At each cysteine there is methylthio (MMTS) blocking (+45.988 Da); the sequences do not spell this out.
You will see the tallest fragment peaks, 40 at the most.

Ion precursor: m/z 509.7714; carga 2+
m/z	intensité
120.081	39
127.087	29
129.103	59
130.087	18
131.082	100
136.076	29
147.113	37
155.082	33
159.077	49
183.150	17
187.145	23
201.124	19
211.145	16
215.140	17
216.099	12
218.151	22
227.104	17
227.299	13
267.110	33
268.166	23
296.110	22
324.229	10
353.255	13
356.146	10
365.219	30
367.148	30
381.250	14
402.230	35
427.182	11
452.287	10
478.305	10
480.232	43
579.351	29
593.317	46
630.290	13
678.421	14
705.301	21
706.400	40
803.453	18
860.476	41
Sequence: SAGPLIIACK
Reliability: fairly high
Mods: only the fixed ones
Elemental formula: C44H79N11O12S2
Intensity explained: 65%
Bonds covered: 8 of 9
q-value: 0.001
Order not shown by the fragments: S1-A2
Annotated peaks:
| m/z | ion |
|---|---|
| 127.087 | int. GP-CO |
| 129.103 | y1-H2O |
| 130.087 | y1-NH3 |
| 131.082 | a2 |
| 147.113 | y1 |
| 155.082 | int. GP |
| 159.077 | b2 |
| 183.150 | int. PL-CO |
| 211.145 | int. PL |
| 216.099 | b3 |
| 268.166 | int. GPL |
| 296.110 | y2 |
| 324.229 | int. PLI |
| 367.148 | y3 |
| 381.250 | int. GPLI |
| 402.230 | y7^2 |
| 480.232 | y4 |
| 593.317 | y5 |
| 706.400 | y6 |
| 803.453 | y7 |
| 860.476 | y8 |

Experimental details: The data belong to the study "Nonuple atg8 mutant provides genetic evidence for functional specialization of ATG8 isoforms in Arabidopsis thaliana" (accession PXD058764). Taxon: Arabidopsis thaliana. Sample conditions: strain: Col-0; material: seedlings, 7-day-old; extract: streptavidin pull-down of biotinylated proteins, on-bead trypsin digest. Proteolysis: trypsin. The instrument was Orbitrap Exploris 480, and the fragmentation method was HCD.